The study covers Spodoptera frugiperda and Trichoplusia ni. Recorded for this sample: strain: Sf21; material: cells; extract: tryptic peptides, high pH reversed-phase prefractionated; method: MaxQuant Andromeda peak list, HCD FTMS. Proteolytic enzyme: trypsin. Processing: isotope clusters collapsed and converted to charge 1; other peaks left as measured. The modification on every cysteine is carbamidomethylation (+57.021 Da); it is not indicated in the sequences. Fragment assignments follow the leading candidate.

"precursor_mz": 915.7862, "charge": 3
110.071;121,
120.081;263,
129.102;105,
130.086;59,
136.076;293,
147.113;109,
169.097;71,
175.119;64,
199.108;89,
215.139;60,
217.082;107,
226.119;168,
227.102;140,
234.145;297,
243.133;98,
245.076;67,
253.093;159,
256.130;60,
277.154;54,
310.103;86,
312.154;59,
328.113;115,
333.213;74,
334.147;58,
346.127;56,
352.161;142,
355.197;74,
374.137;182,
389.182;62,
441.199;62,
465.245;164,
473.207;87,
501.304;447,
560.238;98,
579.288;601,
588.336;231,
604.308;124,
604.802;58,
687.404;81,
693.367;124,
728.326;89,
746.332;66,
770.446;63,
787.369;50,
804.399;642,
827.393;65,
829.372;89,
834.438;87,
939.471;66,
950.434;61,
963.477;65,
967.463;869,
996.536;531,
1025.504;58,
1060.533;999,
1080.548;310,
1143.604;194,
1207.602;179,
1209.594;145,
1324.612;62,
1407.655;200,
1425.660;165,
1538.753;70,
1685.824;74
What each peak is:
y1 +K	147.113
y2 +S	234.145
y3 +V	333.213
y5 +PA	501.304
y6 +S	588.336
y7 +V	687.404
y8 +M[+15.9949]	834.438
y9 +E	963.477
y10 +P	1060.533
y11 +F	1207.602
y11^2+	604.308
b2 +HD	253.093
b3 +V	352.161
b4 +I	465.245
b5 +N	579.288
b7 +PQ	804.399
b8 +Y	967.463
b9 +L	1080.548
b10 +E	1209.594
b11 +D	1324.612
b12 +T	1425.660
b13 +L	1538.753
b14 +F	1685.824
y1-18	129.102
y1-17	130.086
y8-64	770.446
y10-64	996.536
y11-64	1143.604
b3-18	334.147
b7-17	787.369
b8-17	950.434
b12-18	1407.655
a8	939.471
internal-PA	169.097
internal-PE-28	199.108
internal-TL	215.139
internal-DT	217.082
internal-PQ	226.119
internal-PE	227.102
internal-LE	243.133
internal-ED	245.076
internal-SPA	256.130
internal-YL	277.154
internal-EDT-18	328.113
internal-EDT	346.127
internal-VSPA	355.197
internal-PEM[+15.9949]	374.137
internal-PQY	389.182
internal-PEM[+15.9949]V	473.207
internal-PEM[+15.9949]VS	560.238
internal-PQYLED	746.332
immonium H	110.071
immonium F	120.081
immonium Y	136.076
Leading candidate: HDVINPQYLEDTLFPEM[+15.9949]VSPAVSK
Est. probability: 0.99
Alternatives: nothing close
PTMs: oxidation on M17
Formula: C123H189N29O40S
Monoisotopic mass: 2744.3367 Da
Share of listed intensity explained: 93%
Neutral mass: 2744.337 Da
Residues the ladder does not order: H1-D2, P6-Q7, P20-A21